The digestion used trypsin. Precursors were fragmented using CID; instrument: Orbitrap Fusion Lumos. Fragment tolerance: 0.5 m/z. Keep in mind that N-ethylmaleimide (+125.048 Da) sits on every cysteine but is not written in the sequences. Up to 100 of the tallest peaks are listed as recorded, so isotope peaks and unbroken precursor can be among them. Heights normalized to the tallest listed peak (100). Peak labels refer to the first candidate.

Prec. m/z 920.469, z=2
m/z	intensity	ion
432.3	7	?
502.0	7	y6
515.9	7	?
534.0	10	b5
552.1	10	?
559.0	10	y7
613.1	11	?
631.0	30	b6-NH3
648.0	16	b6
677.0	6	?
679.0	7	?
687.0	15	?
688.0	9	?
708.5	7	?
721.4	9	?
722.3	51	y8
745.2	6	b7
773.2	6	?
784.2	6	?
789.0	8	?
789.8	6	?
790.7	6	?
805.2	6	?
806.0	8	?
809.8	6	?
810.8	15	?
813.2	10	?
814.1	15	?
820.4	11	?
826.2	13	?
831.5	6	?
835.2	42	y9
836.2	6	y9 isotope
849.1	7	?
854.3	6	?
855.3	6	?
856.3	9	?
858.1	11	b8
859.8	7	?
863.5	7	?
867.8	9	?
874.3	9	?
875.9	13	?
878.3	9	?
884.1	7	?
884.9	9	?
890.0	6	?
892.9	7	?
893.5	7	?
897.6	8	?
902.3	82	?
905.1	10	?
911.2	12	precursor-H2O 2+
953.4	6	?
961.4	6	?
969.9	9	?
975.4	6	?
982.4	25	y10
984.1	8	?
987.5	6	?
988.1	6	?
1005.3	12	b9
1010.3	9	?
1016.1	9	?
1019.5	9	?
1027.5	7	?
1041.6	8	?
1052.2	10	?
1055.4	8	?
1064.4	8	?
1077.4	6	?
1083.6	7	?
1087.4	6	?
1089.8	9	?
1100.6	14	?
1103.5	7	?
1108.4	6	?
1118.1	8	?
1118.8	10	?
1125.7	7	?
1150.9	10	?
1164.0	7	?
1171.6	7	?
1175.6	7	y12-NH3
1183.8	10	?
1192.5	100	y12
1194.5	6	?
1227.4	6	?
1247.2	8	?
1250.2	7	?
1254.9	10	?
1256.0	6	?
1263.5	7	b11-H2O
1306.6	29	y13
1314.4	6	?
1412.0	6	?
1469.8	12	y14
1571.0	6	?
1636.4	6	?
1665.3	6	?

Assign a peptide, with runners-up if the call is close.
  PGDTYNPLFIYGGAGLGK [near certain, 99%]